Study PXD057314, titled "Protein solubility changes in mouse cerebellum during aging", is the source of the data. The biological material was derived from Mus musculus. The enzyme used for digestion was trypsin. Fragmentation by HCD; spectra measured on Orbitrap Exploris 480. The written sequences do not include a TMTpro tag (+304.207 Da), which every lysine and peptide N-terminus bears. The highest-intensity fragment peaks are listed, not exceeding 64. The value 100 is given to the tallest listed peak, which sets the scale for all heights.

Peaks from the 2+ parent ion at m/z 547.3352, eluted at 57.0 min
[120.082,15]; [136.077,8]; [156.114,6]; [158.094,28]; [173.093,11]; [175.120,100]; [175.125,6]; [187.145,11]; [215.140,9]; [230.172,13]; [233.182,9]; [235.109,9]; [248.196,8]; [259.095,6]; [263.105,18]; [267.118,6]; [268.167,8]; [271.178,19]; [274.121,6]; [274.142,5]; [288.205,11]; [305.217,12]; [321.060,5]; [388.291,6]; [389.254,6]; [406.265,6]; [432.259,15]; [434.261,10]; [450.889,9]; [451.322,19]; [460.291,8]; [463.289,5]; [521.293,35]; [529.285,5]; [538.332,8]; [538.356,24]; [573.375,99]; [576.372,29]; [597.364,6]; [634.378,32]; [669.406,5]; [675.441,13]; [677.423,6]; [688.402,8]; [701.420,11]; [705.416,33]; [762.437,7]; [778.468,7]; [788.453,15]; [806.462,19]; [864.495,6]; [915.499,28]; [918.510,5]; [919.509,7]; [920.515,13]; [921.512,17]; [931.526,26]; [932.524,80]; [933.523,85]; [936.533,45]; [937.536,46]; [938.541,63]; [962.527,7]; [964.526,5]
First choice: TDLATLR
P(correct): 0.99
PTMs: only the fixed ones; Error: +8.7 ppm; Explained intensity: 37%; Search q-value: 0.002; Observed mass: 1092.656 Da; Residues the ladder does not order: none
Peak identities: 175.120 -> y(1), 288.205 -> y(2), 389.254 -> y(3), 460.291 -> y(4), 573.375 -> y(5), 688.402 -> y(6), 406.265 -> b(1), 521.293 -> b(2), 634.378 -> b(3), 705.416 -> b(4), 806.462 -> b(5), 158.094 -> y(1)-NH3, 271.178 -> y(2)-NH3, 788.453 -> b(5)-H2O, 677.423 -> a(4), 778.468 -> a(5), 538.332 -> precursor-H2O^2+, 305.217 -> intact tag